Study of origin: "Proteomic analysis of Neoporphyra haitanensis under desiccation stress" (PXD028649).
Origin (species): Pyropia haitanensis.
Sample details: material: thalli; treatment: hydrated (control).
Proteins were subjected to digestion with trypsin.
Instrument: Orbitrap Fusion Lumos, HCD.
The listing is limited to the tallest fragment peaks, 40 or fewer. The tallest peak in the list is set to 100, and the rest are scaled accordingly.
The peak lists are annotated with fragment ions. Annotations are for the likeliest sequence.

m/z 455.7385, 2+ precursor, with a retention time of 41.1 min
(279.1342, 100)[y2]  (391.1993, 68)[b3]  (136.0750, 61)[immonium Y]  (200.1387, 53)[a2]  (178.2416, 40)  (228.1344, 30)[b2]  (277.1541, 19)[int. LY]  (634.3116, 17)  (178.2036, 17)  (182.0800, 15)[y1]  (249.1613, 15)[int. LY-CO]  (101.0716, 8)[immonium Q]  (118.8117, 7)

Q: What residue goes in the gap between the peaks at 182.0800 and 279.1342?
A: A difference of 97.0542 is observed; it matches proline (P), residue mass 97.0528.

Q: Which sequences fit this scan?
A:
* NLYIQPY (0.95)

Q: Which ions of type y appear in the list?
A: y1 and y2.

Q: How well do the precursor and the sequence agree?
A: Computed m/z 455.7371, giving +3.1 ppm error.